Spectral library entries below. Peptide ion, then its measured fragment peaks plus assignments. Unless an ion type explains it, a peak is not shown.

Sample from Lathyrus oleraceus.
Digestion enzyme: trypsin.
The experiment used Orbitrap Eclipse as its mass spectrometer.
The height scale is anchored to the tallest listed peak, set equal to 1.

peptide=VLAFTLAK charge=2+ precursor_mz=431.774
#1 84.08(0.096) Imm-K-NH3
#2 86.10(0.670) Imm-L/I
#3 120.08(0.133) Imm-F
#4 129.10(0.135) y1-H2O
#5 130.09(0.060) y1-NH3
#6 147.11(0.128) y1
#7 157.13(0.049) int(LA-CO)
#8 185.13(0.049) int(LA)
#9 185.17(1.000) a2
#10 187.14(0.047) int(TL-CO)
#11 191.12(0.092) int(AF-CO)
#12 197.13(0.032) int(TL-H2O)
#13 200.14(0.042) y2-H2O
#14 201.12(0.033) y2-NH3
#15 213.16(0.269) b2
#16 215.14(0.050) int(TL)
#17 218.15(0.257) y2
#18 219.11(0.073) int(AF)
#19 231.11(0.030) int(FT-H2O)
#20 249.12(0.034) int(FT)
#21 286.18(0.055) int(TLA)
#22 302.15(0.191) int(AFT-H2O)
#23 320.16(0.281) int(AFT)
#24 331.23(0.187) y3
#25 579.35(0.225) y5
#26 632.38(0.044) y6-H2O
#27 650.39(0.945) y6
#28 763.47(0.273) y7
Confidence: 0.99

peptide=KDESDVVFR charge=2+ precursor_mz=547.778
#1 84.04(0.046) Imm-E-H2O
#2 84.08(0.977) Imm-K-NH3
#3 120.08(0.335) Imm-F
#4 175.12(0.211) y1
#5 226.12(0.099) b2-H2O
#6 227.10(0.071) b2-NH3
#7 244.13(0.087) b2
#8 305.16(0.065) y2-NH3
#9 322.19(0.066) y2
#10 421.25(0.087) y3
#11 520.32(0.287) y4
#12 538.77(0.126) parent-H2O++
#13 539.27(0.456) parent-NH3++
#14 575.23(0.052) b5
#15 635.35(0.142) y5
#16 722.38(0.348) y6
#17 833.41(0.079) y7-H2O
#18 851.43(0.546) y7
#19 948.44(0.043) y8-H2O
#20 966.45(1.000) y8
Confidence: 0.99